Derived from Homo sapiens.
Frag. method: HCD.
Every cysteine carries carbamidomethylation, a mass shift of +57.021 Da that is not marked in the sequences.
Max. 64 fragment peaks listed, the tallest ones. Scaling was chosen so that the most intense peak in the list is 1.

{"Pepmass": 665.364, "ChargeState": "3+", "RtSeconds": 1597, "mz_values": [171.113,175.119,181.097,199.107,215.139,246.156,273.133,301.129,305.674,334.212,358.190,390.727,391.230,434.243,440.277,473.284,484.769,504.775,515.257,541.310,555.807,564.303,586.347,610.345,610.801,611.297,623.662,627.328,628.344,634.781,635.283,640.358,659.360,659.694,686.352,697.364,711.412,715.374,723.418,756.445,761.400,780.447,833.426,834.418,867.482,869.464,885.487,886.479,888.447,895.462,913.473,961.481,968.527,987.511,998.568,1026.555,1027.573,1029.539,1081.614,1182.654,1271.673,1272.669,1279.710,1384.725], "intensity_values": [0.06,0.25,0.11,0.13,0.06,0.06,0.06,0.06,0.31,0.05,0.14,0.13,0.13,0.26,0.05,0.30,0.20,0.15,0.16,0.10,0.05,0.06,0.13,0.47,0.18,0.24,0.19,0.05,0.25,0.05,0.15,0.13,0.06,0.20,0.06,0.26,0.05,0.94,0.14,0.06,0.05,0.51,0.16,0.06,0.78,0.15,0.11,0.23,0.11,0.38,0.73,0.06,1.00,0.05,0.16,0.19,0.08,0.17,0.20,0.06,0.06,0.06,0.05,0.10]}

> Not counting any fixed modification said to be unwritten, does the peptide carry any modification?
No, none.

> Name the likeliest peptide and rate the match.
REQTLSPTITSGLHNIAR (very high)

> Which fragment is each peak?
171.113 -> GL internal, 175.119 -> y1, 181.097 -> PT-H2O internal, 199.107 -> PT internal, 215.139 -> TL internal, 246.156 -> y2, 305.674 -> y5^2+, 358.190 -> b6^2+, 390.727 -> y7^2+, 391.230 -> y7^2+ isotope, 434.243 -> y8^2+, 473.284 -> y4, 484.769 -> y9^2+, 504.775 -> b9-H2O^2+, 515.257 -> b4, 541.310 -> y10^2+, 564.303 -> b10^2+, 610.345 -> y5, 627.328 -> b12-H2O^2+, 628.344 -> b5, 640.358 -> y12^2+, 659.360 -> p-H2O^3+, 659.694 -> p-NH3^3+, 697.364 -> b6-H2O, 715.374 -> b6, 723.418 -> y6, 761.400 -> b14^2+, 780.447 -> y7, 867.482 -> y8, 895.462 -> b8-H2O, 913.473 -> b8, 968.527 -> y9, 998.568 -> a9, 1026.555 -> b9, 1081.614 -> y10, 1182.654 -> y11, 1271.673 -> b12, 1272.669 -> b12 isotope, 1279.710 -> y12, 1384.725 -> b13

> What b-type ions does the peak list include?
b4, b5, b6, b8, b9, b10, b12, b13 and b14.

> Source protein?
Protein transport protein Sec31A (SEC31A, O94979), residues 1158 to 1175.